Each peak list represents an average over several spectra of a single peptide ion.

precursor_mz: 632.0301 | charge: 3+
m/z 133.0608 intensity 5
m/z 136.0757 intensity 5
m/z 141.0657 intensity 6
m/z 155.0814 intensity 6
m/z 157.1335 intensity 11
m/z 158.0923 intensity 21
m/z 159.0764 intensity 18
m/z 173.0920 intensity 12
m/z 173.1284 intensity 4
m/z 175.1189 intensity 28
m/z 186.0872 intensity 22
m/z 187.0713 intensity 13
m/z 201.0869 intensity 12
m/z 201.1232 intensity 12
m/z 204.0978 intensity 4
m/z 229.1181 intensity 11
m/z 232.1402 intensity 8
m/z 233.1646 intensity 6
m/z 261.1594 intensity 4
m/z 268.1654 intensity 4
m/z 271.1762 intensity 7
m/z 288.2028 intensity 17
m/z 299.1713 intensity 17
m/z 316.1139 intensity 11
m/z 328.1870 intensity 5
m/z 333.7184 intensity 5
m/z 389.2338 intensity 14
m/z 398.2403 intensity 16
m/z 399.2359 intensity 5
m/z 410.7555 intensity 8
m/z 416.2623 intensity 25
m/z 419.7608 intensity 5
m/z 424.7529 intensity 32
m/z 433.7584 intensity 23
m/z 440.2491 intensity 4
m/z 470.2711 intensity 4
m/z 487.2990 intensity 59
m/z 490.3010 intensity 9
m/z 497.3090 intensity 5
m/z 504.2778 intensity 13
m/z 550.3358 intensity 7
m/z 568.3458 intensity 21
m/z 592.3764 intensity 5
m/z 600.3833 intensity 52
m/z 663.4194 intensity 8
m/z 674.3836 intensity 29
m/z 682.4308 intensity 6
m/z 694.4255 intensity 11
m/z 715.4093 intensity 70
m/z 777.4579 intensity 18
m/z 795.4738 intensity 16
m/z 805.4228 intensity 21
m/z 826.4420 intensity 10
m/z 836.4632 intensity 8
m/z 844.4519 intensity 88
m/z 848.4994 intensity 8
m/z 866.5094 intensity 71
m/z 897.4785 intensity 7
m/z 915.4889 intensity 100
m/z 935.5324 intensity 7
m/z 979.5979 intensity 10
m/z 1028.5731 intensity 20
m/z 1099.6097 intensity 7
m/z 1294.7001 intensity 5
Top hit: NALKGPITALAEDLAQLR
ID confidence: almost certain
Elemental formula: C83H144N24O26
Calculated monoisotopic mass: 1893.0684 Da
Bond coverage: 13 of 17
From protein: Iron uptake system component EfeO (efeO, P0AB24)
Residues: 352-369
Protein's organism: Escherichia coli
Order not shown by the fragments: N1-A2, K4-I7
Matched peaks:
y8 915.4889
y7 844.4519
b9 866.5094
y6 715.4093
y4 487.2990
y5 600.3833
b9-18^2+ 424.7529
y1 175.1189
y3 416.2623
b9^2+ 433.7584
b2 186.0872
a2 158.0923
y9 1028.5731
b8-18 777.4579
b3 299.1713
y2 288.2028
b8 795.4738
b8^2+ 398.2403
b8-18^2+ 389.2338
internal-AE 201.0869
internal-TA 173.0920
internal-DL-28 201.1232
b7 694.4255
internal-AED 316.1139
internal-DL 229.1181
y7-18 826.4420
b10 979.5979
b10^2+ 490.3010
b9-18 848.4994
y10 1099.6097
a3 271.1762
y8-18 897.4785
internal-GP 155.0814
y3-17 399.2359
b13 1294.7001
internal-GPI 268.1654
y4-17 470.2711

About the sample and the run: Sampled organism(s): Escherichia coli. Dissociation method: HCD.